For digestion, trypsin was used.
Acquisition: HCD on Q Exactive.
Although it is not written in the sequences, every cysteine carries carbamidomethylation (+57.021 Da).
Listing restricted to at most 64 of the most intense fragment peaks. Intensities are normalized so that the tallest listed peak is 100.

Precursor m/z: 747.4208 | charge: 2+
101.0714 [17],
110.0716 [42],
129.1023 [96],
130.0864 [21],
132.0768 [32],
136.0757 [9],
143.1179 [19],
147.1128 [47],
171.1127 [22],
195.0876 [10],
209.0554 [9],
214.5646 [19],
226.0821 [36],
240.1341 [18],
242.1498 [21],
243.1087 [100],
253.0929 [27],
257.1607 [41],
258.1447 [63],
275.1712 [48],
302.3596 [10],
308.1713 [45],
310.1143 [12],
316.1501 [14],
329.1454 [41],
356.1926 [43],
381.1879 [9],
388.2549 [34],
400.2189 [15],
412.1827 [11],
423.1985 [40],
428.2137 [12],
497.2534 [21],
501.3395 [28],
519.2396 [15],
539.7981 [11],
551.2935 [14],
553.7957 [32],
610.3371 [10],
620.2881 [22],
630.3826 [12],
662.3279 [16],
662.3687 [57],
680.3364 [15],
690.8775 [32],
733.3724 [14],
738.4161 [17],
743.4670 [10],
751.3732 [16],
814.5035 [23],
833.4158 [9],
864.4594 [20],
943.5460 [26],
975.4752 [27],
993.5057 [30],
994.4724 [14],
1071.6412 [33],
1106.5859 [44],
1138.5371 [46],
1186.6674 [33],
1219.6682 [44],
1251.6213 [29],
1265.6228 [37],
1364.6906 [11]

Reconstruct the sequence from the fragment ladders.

A precursor at m/z 747.4208 with charge 2+ means a neutral mass of 1492.827 Da.

y ions read from the C-terminal end; the starting point is water plus a proton (19.018):
y1 147.1128: +128.0950 = K
y2 275.1712: +128.0584 = Q
y3 388.2549: +113.0837 = L/I
y4 501.3395: +113.0846 = L/I
y5 630.3826: +129.0431 = E
y6 743.4670: +113.0844 = L/I
y7 814.5035: +71.0365 = A
y8 943.5460: +129.0425 = E
y9 1071.6412: +128.0952 = K
y10 1186.6674: +115.0262 = D
Remaining mass between the last y ion and MH+: 307.17 = an unread stretch

b series, read from the N-terminus, starting from a proton (1.007):
b2 171.1127: +170.1054 = a mass that would fit A + V, or G + L/I
b3 308.1713: +137.0586 = H
b4 423.1985: +115.0272 = D
b5 551.2935: +128.0950 = K
b6 680.3364: +129.0429 = E
b7 751.3732: +71.0368 = A
b8 864.4594: +113.0862 = L/I
b9 993.5057: +129.0463 = E
b10 1106.5859: +113.0802 = L/I
b11 1219.6682: +113.0823 = L/I
Mass difference, last b ion to MH+ minus H2O: 256.16 = a mass that would fit K + Q

So far the sequence reads (170.1054 Da)HDKEALELLQK, with masses in place of the unread parts. L stands for leucine or isoleucine, which have the same mass.

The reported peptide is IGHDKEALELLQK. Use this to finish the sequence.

IG accounts for the 170.1054 gap (calc. 170.106).
The peptide's calculated mass is 1492.825 Da.

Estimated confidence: firm, 99%
Identified fragments:
- imm(Q), 101.07
- imm(H), 110.07
- y1-H2O, 129.10
- y1-NH3, 130.09
- a2, 143.12
- y1, 147.11
- b2, 171.11
- GH internal, 195.09
- LQ internal, 242.15
- HD internal, 253.09
- y2-H2O, 257.16
- y2-NH3, 258.14
- y2, 275.17
- b3, 308.17
- GHD internal, 310.11
- HDK internal, 381.19
- y3, 388.25
- b4, 423.20
- b9 2+, 497.25
- y4, 501.34
- b5, 551.29
- b10 2+, 553.80
- b11 2+, 610.34
- y5, 630.38
- b6-H2O, 662.33
- y11 2+, 662.37
- b6, 680.34
- y12 2+, 690.88
- p-H2O 2+, 738.42
- y6, 743.47
- b7, 751.37
- y7, 814.50
- b8, 864.46
- y8, 943.55
- b9, 993.51
- y9, 1071.64
- b10, 1106.59
- y10, 1186.67
- b11, 1219.67